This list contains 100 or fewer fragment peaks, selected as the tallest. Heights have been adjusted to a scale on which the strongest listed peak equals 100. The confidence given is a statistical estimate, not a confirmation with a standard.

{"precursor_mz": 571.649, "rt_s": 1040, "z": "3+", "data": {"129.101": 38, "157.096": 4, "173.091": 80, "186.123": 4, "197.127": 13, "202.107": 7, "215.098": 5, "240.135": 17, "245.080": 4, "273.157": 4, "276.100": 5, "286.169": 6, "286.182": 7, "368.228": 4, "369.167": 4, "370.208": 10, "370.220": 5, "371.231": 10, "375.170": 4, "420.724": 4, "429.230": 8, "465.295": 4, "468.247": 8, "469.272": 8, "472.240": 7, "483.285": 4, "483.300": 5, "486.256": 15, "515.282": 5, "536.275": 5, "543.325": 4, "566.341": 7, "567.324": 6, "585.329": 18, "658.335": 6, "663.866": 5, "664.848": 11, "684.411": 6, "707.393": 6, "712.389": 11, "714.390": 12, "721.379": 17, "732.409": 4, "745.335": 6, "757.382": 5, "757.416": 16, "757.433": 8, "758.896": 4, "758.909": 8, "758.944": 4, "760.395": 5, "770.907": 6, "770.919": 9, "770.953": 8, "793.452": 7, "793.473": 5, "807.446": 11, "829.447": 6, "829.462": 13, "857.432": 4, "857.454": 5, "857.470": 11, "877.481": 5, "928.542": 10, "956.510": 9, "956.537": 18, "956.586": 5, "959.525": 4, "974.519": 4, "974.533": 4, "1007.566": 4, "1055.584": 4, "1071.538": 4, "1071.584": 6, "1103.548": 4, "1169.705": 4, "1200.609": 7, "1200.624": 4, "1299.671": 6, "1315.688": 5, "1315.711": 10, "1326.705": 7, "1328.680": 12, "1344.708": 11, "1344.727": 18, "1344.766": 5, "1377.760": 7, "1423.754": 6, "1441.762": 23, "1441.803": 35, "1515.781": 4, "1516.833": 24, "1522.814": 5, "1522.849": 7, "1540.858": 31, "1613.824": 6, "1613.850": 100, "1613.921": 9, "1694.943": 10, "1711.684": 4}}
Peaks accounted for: 173.091 = y2 +PG; 286.182 = y3 +L; 543.325 = y5 +EK; 658.335 = y6 +D; 757.416 = y7 +V; 1516.833 = y14; 758.909 = y14^2; 1613.850 = y15 +P; 807.446 = y15^2; 197.127 = b2 +VP; 469.272 = b5 +SGK; 857.454 = b8 +IM[Oxidation]Q; 429.230 = b8^2; 956.510 = b9 +V; 1055.584 = b10 +V; 1299.671 = b12 +DE; 714.390 = b13^2 +K; 1540.858 = b14 +L; 770.919 = b14^2; 370.208 = y7-H2O^2; 712.389 = b7-NH3; 793.452 = b8-CH4SO; 420.724 = b8-NH3^2; 1522.814 = b14-H2O; 829.462 = a8; 273.157 = internal-SGK; 371.231 = internal-EKL; 375.170 = internal-M[Oxidation]QV; 472.240 = internal-VDEK; 483.285 = internal-PSGKI; 486.256 = internal-DEKL
Rank 1: VPSGKIM[Oxidation]QVVDEKLPG (very strong)
Formula: C75H129N19O24S
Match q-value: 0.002
Protein match: Acid ceramidase (ASAH1, Q13510)
Species: Homo sapiens
Measured neutral mass: 1711.925 Da

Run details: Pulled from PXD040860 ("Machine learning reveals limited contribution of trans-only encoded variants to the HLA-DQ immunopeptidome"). The sample comes from Homo sapiens. The sample: run type: fraction series; strain: IHW09063; material: HLA-homozygous B lymphoblastoid cells; medium: RPMI with 15% fetal bovine serum and sodium pyruvate; extract: HLA-DQ-bound peptides (SPVL3 antibody affinity eluate); fraction: RP-HPLC fraction 22. No protease digestion was performed before the peptides were measured. The spectra were recorded on TripleTOF 5600.